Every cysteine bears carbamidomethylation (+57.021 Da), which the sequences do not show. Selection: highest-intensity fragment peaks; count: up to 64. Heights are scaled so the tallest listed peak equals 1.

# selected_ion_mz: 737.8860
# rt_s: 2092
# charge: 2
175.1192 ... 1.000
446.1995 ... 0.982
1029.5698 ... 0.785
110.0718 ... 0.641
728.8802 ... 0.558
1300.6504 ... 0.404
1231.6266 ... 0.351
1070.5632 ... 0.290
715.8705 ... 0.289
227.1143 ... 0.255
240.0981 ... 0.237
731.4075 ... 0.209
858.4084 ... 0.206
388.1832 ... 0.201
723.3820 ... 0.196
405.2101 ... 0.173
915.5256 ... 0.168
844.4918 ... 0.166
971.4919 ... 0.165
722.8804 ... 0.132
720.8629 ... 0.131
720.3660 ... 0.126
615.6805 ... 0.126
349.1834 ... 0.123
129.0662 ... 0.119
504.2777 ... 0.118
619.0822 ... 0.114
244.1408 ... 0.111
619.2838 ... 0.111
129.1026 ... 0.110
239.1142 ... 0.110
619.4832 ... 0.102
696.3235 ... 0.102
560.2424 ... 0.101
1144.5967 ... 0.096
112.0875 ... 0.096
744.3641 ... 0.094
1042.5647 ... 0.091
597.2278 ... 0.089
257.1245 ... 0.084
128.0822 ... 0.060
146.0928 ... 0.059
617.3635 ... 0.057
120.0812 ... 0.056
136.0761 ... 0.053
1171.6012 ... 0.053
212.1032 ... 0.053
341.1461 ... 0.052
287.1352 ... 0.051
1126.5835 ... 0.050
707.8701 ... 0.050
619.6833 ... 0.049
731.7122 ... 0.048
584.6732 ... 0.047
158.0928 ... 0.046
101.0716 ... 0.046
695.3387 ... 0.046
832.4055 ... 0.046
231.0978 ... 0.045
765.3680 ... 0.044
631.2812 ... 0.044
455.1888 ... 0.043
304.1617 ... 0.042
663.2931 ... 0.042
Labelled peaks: {"112.0875": "immonium R-NH3", "158.0928": "y1-NH3+", "175.1192": "y1+", "227.1143": "b2-NH3+", "231.0978": "internal TE", "244.1408": "b2+", "287.1352": "y2-NH3+", "304.1617": "y2+", "388.1832": "y3-NH3+", "405.2101": "y3+", "446.1995": "b4+", "504.2777": "y4+", "560.2424": "b5+", "617.3635": "y5+", "631.2812": "b6+", "728.8802": "p-H2O++", "731.4075": "y6+", "744.3641": "b7+", "844.4918": "y7+", "858.4084": "b8+", "915.5256": "y8+", "971.4919": "b9+", "1029.5698": "y9+", "1042.5647": "a10+", "1070.5632": "b10+", "1126.5835": "y10-H2O+", "1144.5967": "y10+", "1171.6012": "b11+", "1231.6266": "y11+", "1300.6504": "b12+"}
Candidate: SRSDNALNLVTER, 0.99
Chemical formula: C59H103N21O23; Precursor mass error: +2.6 ppm; Intensity explained: 65%; Backbone bonds with an ion: 11 of 12; From protein: Prickle-like protein 1 (PRICKLE1, Q96MT3); Position in protein: 681-693; Residues the ladder does not order: S1-R2

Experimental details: Taxon: Homo sapiens. The protein sample was treated with trypsin for digestion. Precursors were fragmented using HCD.